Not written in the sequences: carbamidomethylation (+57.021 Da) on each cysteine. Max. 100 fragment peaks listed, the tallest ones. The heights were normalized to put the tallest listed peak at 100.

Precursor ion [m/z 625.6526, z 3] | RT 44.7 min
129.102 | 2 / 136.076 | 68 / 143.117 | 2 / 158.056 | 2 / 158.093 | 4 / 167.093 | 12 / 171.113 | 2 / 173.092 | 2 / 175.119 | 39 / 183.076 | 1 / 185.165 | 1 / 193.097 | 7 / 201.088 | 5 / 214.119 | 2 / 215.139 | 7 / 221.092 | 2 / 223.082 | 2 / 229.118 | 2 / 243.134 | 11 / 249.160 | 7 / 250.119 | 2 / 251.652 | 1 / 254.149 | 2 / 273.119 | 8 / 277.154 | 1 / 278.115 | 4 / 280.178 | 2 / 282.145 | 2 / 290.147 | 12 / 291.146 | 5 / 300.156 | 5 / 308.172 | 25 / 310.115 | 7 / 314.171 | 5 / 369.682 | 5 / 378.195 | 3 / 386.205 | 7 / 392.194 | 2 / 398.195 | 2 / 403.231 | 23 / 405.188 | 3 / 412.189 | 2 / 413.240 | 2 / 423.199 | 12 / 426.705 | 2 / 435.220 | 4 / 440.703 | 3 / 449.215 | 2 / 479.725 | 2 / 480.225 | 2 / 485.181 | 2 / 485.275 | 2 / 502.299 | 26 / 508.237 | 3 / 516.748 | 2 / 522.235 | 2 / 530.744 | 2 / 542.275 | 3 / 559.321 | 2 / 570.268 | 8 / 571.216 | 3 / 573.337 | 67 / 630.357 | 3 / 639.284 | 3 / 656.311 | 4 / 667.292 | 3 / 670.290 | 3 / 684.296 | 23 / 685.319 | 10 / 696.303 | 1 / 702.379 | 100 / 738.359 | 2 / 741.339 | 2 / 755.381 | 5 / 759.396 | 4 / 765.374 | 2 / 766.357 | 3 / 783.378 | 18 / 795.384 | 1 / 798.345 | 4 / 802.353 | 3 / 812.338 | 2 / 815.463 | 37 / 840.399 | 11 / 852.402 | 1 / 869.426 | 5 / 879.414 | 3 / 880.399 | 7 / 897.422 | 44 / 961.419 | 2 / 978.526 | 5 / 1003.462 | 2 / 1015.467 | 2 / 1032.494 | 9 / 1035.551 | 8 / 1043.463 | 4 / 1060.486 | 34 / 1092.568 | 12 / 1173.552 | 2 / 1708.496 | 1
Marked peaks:
- y1 +R, 175.12
- y5, 573.34
- y6 +E, 702.38
- y7 +L, 815.46
- b5, 508.24
- b11^2+, 530.74
- b12 +L, 1173.55
- y1-17, 158.09
Likeliest peptide: SVFSSADSAAHLETSPLR
How sure: 45%
Precursor neutral mass: 1873.936 Da

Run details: Biological source: Sus scrofa domesticus. Porcine hearts decellularized and processed to ECM hydrogel; bottom-up proteomics digestion; LC-MS/MS on Q Exactive HF. Sample conditions: material: decellularized heart extracellular matrix hydrogel. Peptides were produced with trypsin as the protease. Spectra were acquired by HCD fragmentation; the instrument was Q Exactive HF.